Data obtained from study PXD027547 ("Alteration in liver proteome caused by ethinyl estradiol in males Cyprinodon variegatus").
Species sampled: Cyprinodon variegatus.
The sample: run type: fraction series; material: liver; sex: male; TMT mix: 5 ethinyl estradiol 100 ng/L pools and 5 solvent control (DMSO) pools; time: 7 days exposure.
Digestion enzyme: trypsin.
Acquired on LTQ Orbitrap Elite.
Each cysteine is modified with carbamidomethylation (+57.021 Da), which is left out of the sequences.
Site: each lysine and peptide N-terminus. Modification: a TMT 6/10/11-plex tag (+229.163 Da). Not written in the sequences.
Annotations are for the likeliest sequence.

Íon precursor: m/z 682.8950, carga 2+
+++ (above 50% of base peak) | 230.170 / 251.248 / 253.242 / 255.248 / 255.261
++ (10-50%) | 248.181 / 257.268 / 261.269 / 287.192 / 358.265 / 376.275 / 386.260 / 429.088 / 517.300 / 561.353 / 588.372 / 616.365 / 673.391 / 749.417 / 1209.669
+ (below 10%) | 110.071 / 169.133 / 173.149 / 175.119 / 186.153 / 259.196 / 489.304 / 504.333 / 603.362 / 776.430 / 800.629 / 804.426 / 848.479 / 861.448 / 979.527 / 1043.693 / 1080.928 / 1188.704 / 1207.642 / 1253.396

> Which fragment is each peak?
376.275 = y1+ +K; 504.333 = y2+ +Q; 561.353 = y3+ +G; 749.417 = y5+ +GM; 848.479 = y6+ +V; 979.527 = y7+ +M; 287.192 = b1+ +G; 386.260 = b2+ +V; 517.300 = b3+ +M; 616.365 = b4+ +V; 673.391 = b5+ +G; 804.426 = b6+ +M; 861.448 = b7+ +G; 259.196 = a1+; 358.265 = a2+; 489.304 = a3+; 588.372 = a4+; 230.170 = cleaved tag

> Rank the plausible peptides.
GVMVGMGQK
Assignment confidence: 99%

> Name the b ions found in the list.
b1, b2, b3, b4, b5, b6 and b7.